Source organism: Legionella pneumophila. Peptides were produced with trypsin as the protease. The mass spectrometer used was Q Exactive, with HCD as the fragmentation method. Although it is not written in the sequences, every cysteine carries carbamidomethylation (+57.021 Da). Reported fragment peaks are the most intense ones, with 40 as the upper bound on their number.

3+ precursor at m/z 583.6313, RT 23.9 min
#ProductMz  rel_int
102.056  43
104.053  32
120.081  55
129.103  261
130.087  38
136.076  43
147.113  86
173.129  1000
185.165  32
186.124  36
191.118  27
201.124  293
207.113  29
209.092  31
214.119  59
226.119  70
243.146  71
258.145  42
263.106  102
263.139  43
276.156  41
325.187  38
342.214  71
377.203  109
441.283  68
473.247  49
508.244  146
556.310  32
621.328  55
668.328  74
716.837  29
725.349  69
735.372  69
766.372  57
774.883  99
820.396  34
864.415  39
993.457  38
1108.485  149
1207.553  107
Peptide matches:
- SLVNKVDEENIMTEK (0.99)
Modifications: none | Elemental formula: C73H125N19O28S | Theoretical neutral mass: 1747.8662 Da | Error: +3.3 ppm | Bond coverage: 13 of 14 | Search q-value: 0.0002 | Measured neutral mass: 1747.872 Da | Peptide ends: one end was not made by the enzyme | Order taken from the database: S1-L2
Explained peaks: {"102.056": "imm E", "104.053": "imm M", "129.103": "y1-H2O", "130.087": "y1-NH3", "147.113": "y1", "173.129": "a2", "186.124": "VN-CO internal", "201.124": "b2", "214.119": "VN internal", "243.146": "NK internal", "258.145": "y2-H2O", "276.156": "y2", "342.214": "VNK internal", "377.203": "y3", "441.283": "VNKV internal", "508.244": "y4", "621.328": "y5", "668.328": "y11++", "716.837": "y12-NH3++", "725.349": "y12++", "735.372": "y6", "766.372": "y13-NH3++", "774.883": "y13++", "864.415": "y7", "993.457": "y8", "1108.485": "y9", "1207.553": "y10"}